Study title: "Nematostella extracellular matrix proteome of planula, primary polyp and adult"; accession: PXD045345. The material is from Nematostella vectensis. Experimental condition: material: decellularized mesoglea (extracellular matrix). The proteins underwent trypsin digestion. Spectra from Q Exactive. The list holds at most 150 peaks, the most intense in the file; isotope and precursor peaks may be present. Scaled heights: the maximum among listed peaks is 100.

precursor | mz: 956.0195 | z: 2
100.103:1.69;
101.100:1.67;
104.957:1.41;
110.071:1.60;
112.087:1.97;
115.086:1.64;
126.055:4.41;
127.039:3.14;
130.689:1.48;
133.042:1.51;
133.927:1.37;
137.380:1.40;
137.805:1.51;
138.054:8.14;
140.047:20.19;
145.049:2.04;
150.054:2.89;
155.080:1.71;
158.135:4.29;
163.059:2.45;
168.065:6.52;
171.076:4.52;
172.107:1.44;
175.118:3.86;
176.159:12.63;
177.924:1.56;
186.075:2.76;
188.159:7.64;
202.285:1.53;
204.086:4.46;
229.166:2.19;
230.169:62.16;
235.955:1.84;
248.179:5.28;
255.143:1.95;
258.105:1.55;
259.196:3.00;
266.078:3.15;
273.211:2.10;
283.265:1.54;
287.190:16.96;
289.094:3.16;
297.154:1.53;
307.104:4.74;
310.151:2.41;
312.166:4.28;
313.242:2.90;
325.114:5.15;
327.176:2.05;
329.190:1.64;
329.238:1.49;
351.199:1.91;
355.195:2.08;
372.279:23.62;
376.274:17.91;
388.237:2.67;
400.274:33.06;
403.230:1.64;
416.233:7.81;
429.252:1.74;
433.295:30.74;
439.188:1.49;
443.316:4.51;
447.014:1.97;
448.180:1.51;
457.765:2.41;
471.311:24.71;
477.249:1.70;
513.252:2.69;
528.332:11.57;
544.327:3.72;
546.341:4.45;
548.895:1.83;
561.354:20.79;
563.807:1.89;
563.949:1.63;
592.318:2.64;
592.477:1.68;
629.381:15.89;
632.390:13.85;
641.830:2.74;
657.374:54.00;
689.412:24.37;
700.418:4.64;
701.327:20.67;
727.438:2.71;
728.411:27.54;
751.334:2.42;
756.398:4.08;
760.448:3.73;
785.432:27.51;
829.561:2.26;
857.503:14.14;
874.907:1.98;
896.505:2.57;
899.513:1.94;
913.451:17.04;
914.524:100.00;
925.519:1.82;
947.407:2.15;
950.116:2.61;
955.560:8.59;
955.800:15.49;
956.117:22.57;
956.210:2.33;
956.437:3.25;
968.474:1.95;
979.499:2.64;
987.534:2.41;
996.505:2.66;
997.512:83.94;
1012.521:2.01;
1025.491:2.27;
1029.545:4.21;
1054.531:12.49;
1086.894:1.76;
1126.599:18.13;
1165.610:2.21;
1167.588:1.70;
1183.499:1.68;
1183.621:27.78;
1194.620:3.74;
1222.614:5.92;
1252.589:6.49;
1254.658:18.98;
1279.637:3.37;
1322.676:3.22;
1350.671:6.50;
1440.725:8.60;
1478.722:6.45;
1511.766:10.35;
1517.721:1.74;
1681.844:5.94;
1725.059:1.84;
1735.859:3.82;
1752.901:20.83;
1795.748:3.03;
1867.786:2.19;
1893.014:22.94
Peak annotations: 155.08 (internal GP), 230.17 (tag ion), 258.11 (internal AGE), 259.20 (a1), 287.19 (b1), 297.15 (internal PAGA), 372.28 (a2), 376.27 (y1), 400.27 (b2), 433.30 (y2), 443.32 (a3), 457.77 (y8++), 471.31 (b3), 528.33 (b4), 544.33 (y3-NH3), 561.35 (y3), 563.81 (y10++), 592.32 (y11++), 629.38 (a5), 632.39 (y4), 657.37 (b5), 689.41 (y5), 700.42 (a6), 728.41 (b6), 760.45 (y6), 785.43 (b7), 857.50 (y7), 914.52 (y8), 979.50 (b9-H2O), 997.51 (b9), 1012.52 (y9-NH3), 1029.55 (y9), 1054.53 (b10), 1126.60 (y10), 1165.61 (y11-H2O), 1183.62 (y11), 1194.62 (a12), 1222.61 (b12), 1254.66 (y12), 1279.64 (b13), 1322.68 (a14), 1350.67 (b14), 1440.73 (y14), 1511.77 (y15)
Interpretation: (+229.16)-GIAGEAGPDGPAGAQGK(+229.16)
Confidence: 0.99
PTMs: a TMT 6/10/11-plex tag on the N-terminus and a TMT 6/10/11-plex tag on K17; Calculated mass: 1910.0263 Da; Mass error: -1.0 ppm; Matched intensity: 66%; Cleavages seen: 16 of 16; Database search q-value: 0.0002; Protein: Fibrillar collagen NC1 domain-containing protein (NEMVEDRAFT_v1g240903, A7RV65); Observed mass: 1910.024 Da; Residues whose order the peaks leave open: none